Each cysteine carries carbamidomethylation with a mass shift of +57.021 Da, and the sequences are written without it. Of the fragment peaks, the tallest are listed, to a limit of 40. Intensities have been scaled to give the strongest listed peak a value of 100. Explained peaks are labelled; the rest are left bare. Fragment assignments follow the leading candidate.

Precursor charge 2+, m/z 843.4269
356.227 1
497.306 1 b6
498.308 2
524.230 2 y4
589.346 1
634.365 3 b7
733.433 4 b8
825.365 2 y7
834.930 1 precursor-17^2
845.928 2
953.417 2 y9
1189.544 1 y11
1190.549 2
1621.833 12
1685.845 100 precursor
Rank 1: GGVAVIHVGAATETEM[Oxidation]K
Confidence: 0.90
Modified residues: oxidation on M16; Formula: C71H120N20O25S; Mass error: -3.7 ppm; Protein match: Chaperonin GroEL (groEL, B2UKV8); Organism: Akkermansia muciniphila; Precursor neutral mass: 1684.839 Da; Peptide ends: one end was not made by the enzyme

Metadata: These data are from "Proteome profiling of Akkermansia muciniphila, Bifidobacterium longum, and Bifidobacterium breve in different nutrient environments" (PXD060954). Organism: Akkermansia muciniphila ATCC BAA-835. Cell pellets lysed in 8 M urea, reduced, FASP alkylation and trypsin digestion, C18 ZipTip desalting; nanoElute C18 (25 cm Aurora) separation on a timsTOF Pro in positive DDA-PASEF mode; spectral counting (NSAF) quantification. Experimental condition: strain: ATCC BAA-835; treatment: monoculture; medium: BHI base medium; material: cell pellet; time: 24 h. Proteins were cut into peptides with trypsin. Instrument of acquisition: timsTOF Pro.